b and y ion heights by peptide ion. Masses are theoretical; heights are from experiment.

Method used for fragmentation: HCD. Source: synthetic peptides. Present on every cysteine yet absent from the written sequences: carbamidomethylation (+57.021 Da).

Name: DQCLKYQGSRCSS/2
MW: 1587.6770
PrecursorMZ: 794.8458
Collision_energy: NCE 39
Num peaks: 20
193.08 20 y2
244.09 659 b2
353.11 50 y3
391.17 10 y7(2+)
404.12 539 b3
509.21 60 y4
517.21 20 b4
536.75 60 y9(2+)
596.25 70 y5
618.79 10 b10(2+)
653.27 390 y6
673.30 40 y11(2+)
737.33 20 y12(2+)
742.32 10 b12(2+)
781.33 380 y7
808.37 50 b6
944.39 999 y8
1072.48 470 y9
1185.57 170 y10
1345.60 90 y11

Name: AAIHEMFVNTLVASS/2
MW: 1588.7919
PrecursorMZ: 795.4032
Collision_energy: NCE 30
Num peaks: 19
106.05 22 y1
193.08 195 y2
264.12 87 y3
363.19 43 y4
393.22 54 b4
450.23 43 b8(2+)
507.25 250 b9(2+)
522.27 130 b5
557.77 999 b10(2+)
614.31 130 b11(2+)
653.31 141 b6
663.85 76 b12(2+)
800.38 250 b7
899.44 391 b8
1013.49 228 b9
1114.54 413 b10
1227.62 185 b11
1326.69 87 b12
1397.72 22 b13

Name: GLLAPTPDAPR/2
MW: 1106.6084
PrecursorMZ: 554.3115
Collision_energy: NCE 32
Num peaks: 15
171.11 160 b2
272.17 30 y2
278.15 70 y5(2+)
284.20 450 b3
328.67 20 y6(2+)
343.21 150 y3
355.23 60 b4
377.20 100 y7(2+)
412.72 30 y8(2+)
458.24 10 y4
555.29 240 y5
656.34 50 y6
753.39 999 y7
824.43 180 y8
937.51 40 y9

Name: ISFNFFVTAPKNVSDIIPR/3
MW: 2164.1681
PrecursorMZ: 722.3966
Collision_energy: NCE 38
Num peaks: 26
175.12 170 y1
201.12 270 b2
272.17 290 y2
348.19 110 b3
385.26 110 y3
457.26 20 y8(2+)
498.34 579 y4
521.31 110 y9(2+)
569.83 330 y10(2+)
605.35 90 y11(2+)
609.30 20 b5
613.37 110 y5
655.88 80 y12(2+)
700.40 330 y6
705.41 80 y13(2+)
778.94 90 y14(2+)
799.47 160 y7
852.48 60 y15(2+)
909.50 20 y16(2+)
913.51 400 y8
1041.61 90 y9
1138.66 999 y10
1209.69 240 y11
1310.74 460 y12
1409.81 150 y13
1556.88 50 y14

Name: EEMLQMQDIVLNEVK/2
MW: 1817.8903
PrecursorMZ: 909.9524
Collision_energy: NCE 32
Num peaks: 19
147.11 110 y1
246.18 190 y2
259.09 999 b2
375.22 80 y3
390.13 639 b3
489.27 400 y4
503.22 130 b4
602.35 500 y5
631.28 80 b5
701.42 340 y6
762.32 40 b6
814.50 180 y7
929.53 300 y8
1005.40 30 b8
1057.59 350 y9
1188.63 579 y10
1316.69 300 y11
1429.77 120 y12
1560.81 30 y13

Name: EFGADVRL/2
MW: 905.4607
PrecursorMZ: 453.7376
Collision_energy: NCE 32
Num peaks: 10
132.10 60 y1
277.12 50 b2
287.17 30 y5(2+)
288.20 130 y2
387.27 929 y3
389.22 70 y7(2+)
502.30 619 y4
573.34 140 y5
630.36 999 y6
777.43 50 y7

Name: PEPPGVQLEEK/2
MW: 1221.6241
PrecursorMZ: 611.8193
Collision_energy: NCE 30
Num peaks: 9
147.11 20 y1
227.10 150 b2
276.16 40 y2
450.25 130 y8(2+)
498.77 999 y9(2+)
646.34 20 y5
802.43 40 y7
899.48 150 y8
996.54 280 y9

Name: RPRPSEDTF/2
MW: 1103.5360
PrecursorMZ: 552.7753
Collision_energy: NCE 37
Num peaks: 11
166.09 150 y1
254.16 140 b2
267.13 80 y2
297.68 20 b5(2+)
362.20 110 b6(2+)
410.26 20 b3
419.71 999 b7(2+)
470.24 60 b8(2+)
695.29 100 y6
851.39 60 y7
948.44 250 y8

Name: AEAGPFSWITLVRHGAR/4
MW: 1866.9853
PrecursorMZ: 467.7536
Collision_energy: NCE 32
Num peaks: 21
175.12 140 y1
201.09 300 b2
272.12 40 b3
298.67 30 y5(2+)
303.18 20 y3
303.85 20 y8(3+)
329.15 40 b4
348.21 80 y6(2+)
404.75 130 y7(2+)
426.20 20 b5
440.24 140 y4
455.27 999 y8(2+)
511.81 759 y9(2+)
513.96 210 y13(3+)
573.27 30 b6
596.34 50 y5
604.85 500 y10(2+)
648.37 819 y11(2+)
721.90 460 y12(2+)
770.43 110 y13(2+)
798.94 40 y14(2+)

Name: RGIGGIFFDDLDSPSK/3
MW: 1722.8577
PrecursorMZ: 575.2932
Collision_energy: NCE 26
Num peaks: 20
147.11 30 y1
234.14 30 y2
331.20 140 y3
351.21 50 b7(2+)
418.23 170 y4
441.26 180 b5
512.24 150 y9(2+)
533.26 340 y5
539.77 10 b10(2+)
554.34 999 b6
585.77 80 y10(2+)
646.34 190 y6
701.41 939 b7
761.37 350 y7
848.48 90 b8
876.39 699 y8
963.50 50 b9
1023.46 450 y9
1078.53 130 b10
1170.53 60 y10

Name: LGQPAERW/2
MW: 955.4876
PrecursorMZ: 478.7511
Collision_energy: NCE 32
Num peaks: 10
171.11 90 b2
205.10 50 y1
299.17 70 b3
329.67 100 y5(2+)
361.20 60 y2
490.24 50 y3
561.28 120 y4
658.33 999 y5
786.39 30 y6
843.41 160 y7